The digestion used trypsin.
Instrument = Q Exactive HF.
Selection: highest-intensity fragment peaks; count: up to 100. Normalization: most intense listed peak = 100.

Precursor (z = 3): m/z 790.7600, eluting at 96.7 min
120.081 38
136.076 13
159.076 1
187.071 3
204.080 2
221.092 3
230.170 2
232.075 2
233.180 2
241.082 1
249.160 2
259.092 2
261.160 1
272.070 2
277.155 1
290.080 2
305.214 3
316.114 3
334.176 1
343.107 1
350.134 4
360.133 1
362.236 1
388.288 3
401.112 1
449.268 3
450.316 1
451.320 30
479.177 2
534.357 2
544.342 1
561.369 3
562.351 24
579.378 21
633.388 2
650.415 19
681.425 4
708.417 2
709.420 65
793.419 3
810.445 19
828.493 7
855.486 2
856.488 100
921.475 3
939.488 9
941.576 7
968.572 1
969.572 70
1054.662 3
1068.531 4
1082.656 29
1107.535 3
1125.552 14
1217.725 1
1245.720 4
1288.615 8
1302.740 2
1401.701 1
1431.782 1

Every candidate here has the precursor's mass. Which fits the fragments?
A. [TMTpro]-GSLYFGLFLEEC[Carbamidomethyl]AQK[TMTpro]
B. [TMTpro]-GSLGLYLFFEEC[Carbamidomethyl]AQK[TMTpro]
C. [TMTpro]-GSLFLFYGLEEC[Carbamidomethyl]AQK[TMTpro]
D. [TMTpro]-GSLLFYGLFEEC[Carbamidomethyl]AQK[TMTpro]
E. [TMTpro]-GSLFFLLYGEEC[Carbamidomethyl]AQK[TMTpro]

The answer is E. b and y ions matched in the spectrum: 11 for A, 11 for B, 14 for C, 11 for D and 19 for E.

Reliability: 99%
Peak labels: Imm-F (120.081) | Imm-Y (136.076) | internal-GE-28 (159.076) | internal-GE (187.071) | internal-C[Carbamidomethyl]A-28 (204.080) | internal-YG (221.092) | internal-C[Carbamidomethyl]A (232.075) | internal-EE-18 (241.082) | internal-LY-28 (249.160) | internal-EE (259.092) | internal-LF (261.160) | internal-EC[Carbamidomethyl]-18 (272.070) | internal-LY (277.155) | internal-EC[Carbamidomethyl] (290.080) | cleaved tag (305.214) | internal-GEE (316.114) | internal-LYG (334.176) | internal-YGE (350.134) | internal-C[Carbamidomethyl]AQ (360.133) | b1 (362.236) | b2 (449.268) | y1 (451.320) | internal-YGEE (479.177) | a3 (534.357) | b3-18 (544.342) | y2-18 (561.369) | b3 (562.351) | y2 (579.378) | y3-17 (633.388) | y3 (650.415) | a4 (681.425) | b4 (709.420) | y4-17 (793.419) | y4 (810.445) | a5 (828.493) | b5 (856.488) | y5-18 (921.475) | y5 (939.488) | a6 (941.576) | b6 (969.572) | a7 (1054.662) | y6 (1068.531) | b7 (1082.656) | y7-18 (1107.535) | y7 (1125.552) | a8 (1217.725) | b8 (1245.720) | y8 (1288.615) | b9 (1302.740) | y9 (1401.701) | b10 (1431.782)